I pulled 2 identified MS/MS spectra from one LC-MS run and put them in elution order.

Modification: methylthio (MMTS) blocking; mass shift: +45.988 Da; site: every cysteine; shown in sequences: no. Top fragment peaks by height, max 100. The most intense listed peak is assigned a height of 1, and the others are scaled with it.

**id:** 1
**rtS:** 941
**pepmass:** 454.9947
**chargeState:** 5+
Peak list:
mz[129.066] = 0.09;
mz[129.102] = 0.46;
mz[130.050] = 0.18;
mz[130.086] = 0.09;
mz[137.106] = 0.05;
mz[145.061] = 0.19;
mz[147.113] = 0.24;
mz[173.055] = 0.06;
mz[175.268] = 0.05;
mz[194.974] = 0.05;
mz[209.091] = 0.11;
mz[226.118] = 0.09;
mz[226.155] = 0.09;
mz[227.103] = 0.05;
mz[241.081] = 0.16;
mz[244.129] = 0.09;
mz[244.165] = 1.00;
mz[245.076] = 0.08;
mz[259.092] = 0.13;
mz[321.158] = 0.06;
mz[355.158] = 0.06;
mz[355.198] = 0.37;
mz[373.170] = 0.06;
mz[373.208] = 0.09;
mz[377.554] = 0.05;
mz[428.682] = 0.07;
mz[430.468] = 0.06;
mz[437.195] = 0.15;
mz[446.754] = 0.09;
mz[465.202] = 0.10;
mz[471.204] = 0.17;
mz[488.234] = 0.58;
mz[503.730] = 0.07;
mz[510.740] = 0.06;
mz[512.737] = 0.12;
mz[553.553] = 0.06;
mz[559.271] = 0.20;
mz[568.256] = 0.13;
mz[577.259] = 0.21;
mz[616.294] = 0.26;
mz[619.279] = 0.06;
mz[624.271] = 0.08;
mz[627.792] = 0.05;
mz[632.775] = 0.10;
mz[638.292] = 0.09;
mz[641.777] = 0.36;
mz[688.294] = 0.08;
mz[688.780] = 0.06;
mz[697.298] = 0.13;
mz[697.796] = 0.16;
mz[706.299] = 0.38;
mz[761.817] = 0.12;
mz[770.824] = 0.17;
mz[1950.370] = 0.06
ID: DKEQHKEEEEEEN(+0.98)GADEPK, probability 0.90
Modifications: deamidation on N13
Measured neutral mass: 2269.937 Da
Order taken from the database: D1-K2, Q4-H5, K6-E8
Assignments: 129.07 internal-GA, 129.10 y1-18, 130.09 y1-17, 145.06 internal-N(+0.98)G-28, 147.11 y1, 173.06 internal-N(+0.98)G, 226.12 b2-18, 226.16 y2-18, 227.10 b2-17, 241.08 internal-EE-18, 244.13 b2, 244.17 y2, 245.08 internal-EN(+0.98), 259.09 internal-EE, 355.16 b3-18, 355.20 y3-18, 373.17 b3, 373.21 y3, 471.20 b11^3, 488.23 y4, 503.73 b8-18^2, 512.74 b8^2, 559.27 y5, 568.26 b9-18^2, 577.26 b9^2, 616.29 y6, 632.78 b10-18^2, 638.29 b5, 641.78 b10^2, 697.30 b11-18^2, 697.80 b11-18^2 iso1, 706.30 b11^2, 761.82 b12-18^2, 770.82 b12^2

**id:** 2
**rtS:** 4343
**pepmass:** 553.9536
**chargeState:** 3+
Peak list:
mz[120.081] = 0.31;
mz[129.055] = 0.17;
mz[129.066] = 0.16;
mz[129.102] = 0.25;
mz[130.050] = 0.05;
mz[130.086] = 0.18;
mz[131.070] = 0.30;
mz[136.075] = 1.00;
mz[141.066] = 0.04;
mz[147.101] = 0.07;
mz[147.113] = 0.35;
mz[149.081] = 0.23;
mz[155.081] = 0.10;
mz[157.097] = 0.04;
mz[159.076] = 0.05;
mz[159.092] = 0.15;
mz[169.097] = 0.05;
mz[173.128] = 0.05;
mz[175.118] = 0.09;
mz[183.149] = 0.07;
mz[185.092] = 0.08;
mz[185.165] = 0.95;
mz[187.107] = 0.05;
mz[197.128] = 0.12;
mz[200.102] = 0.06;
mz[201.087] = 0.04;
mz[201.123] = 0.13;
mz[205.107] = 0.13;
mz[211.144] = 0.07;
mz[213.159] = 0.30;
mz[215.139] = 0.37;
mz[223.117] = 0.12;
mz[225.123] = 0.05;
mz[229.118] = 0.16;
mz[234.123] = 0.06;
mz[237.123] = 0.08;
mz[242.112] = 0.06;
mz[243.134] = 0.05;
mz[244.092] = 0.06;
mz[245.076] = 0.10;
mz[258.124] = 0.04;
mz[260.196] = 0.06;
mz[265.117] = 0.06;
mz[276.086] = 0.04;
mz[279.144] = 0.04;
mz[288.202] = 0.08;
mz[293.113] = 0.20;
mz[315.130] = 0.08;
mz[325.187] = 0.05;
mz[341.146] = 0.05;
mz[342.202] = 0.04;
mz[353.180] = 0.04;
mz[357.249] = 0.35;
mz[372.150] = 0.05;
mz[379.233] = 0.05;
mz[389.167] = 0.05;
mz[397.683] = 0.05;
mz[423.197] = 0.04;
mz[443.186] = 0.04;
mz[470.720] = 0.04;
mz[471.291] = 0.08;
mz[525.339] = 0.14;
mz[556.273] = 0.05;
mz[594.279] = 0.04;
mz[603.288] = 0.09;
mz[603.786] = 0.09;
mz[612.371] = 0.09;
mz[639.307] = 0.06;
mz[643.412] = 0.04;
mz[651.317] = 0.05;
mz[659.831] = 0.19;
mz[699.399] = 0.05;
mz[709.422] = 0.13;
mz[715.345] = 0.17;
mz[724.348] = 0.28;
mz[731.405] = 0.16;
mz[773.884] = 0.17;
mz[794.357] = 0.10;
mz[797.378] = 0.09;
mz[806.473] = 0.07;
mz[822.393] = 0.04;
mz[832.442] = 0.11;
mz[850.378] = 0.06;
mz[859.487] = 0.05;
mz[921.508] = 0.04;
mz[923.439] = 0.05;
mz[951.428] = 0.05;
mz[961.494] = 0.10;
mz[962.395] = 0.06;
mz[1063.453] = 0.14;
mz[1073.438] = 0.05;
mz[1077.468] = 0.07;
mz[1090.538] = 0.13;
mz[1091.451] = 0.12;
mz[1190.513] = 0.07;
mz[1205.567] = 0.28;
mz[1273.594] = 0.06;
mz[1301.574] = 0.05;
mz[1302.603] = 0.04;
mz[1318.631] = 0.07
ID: IVEIDEETPSPAPLK with a sodium ion in place of a proton (+21.982 Da); the site is not settled, probability 0.90
Measured neutral mass: 1658.839 Da
Assignments: 129.10 y1-18, 130.09 y1-17, 147.11 y1, 185.17 a2, 213.16 b2, 260.20 y2, 342.20 b3, 353.18 internal-PSPA, 357.25 y3, 379.23 internal-PAPL, 525.34 y5, 594.28 y11-18^2, 603.29 y11^2, 603.79 y11^2 iso1, 612.37 y6, 651.32 y12-17^2, 659.83 y12^2, 709.42 y7, 715.35 y13-18^2, 724.35 y13^2, 773.88 y14^2, 850.38 b7, 951.43 b8, 961.49 y9, 1090.54 y10, 1205.57 y11

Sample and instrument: Biological source: Marchantia polymorpha. Enzyme used for proteolysis: trypsin. Instrument and fragmentation method: Orbitrap Exploris 480, HCD.